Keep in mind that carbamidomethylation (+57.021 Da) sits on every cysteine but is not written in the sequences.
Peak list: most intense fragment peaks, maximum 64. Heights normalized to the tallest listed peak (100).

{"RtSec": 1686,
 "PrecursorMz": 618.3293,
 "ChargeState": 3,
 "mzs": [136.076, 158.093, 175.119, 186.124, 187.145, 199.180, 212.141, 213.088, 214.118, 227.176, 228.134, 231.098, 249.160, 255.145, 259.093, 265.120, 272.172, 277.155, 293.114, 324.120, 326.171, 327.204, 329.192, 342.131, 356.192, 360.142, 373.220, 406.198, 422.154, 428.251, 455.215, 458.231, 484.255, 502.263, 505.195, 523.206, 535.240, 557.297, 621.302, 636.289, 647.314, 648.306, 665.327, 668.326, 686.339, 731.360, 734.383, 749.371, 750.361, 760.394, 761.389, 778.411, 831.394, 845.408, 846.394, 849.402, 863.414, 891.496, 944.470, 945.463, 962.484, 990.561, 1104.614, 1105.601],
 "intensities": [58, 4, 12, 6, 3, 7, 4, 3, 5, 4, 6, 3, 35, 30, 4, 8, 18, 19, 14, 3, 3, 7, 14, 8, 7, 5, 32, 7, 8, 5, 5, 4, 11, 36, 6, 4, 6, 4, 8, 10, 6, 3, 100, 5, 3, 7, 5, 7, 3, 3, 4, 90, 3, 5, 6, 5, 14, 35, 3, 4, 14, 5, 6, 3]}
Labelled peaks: 175.12 y1 +R; 272.17 y2 +P; 373.22 y3 +T; 502.26 y4 +E; 665.33 y5 +Y; 778.41 y6 +L; 891.50 y7 +L; 990.56 y8 +V; 1104.61 y9 +N; 277.16 b2 +IY; 406.20 b3 +E; 535.24 b4 +E; 636.29 b5 +T; 749.37 b6 +L; 863.41 b7 +N; 962.48 b8 +V; 158.09 y1-NH3; 255.15 y2-NH3; 356.19 y3-NH3; 484.26 y4-H2O; 647.31 y5-H2O; 648.31 y5-NH3; 760.39 y6-H2O; 761.39 y6-NH3; 731.36 b6-H2O; 845.41 b7-H2O; 846.39 b7-NH3; 944.47 b8-H2O; 945.46 b8-NH3; 249.16 a2; 186.12 internal NV-CO; 199.18 internal LL-CO; 213.09 internal ET-H2O; 214.12 internal NV; 227.18 internal LL; 228.13 internal LN; 231.10 internal ET; 259.09 internal EE; 265.12 internal YE-CO; 293.11 internal YE; 327.20 internal LNV; 342.13 internal EET-H2O; 360.14 internal EET; 422.15 internal YEE; 428.25 internal TLNV; 523.21 internal YEET; 136.08 immonium Y
Match: IYEETLNVLLYETPR [99%]
PTMs: none | Chemical formula: C85H133N19O27 | Theoretical neutral mass: 1851.9618 Da | Mass error: +2.3 ppm | Source protein: BTB/POZ domain-containing adapter for CUL3-mediated RhoA degradation protein 2 (TNFAIP1, Q13829) | Taxon: Homo sapiens | Precursor neutral mass: 1851.966 Da | Residues whose order the peaks leave open: I1-Y2

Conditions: Organism: Homo sapiens. The study examines TNFAIP1 as a tumor suppressor in hepatocellular carcinoma acting through CSNK2B and NF-κB. Interaction partners of Myc-tagged TNFAIP1 were pulled down from MHCC97H cells by anti-Myc co-immunoprecipitation and identified by LC-MS/MS. Digestion: trypsin. Mass spectrometer: Q Exactive HF-X. Fragmentation method: HCD.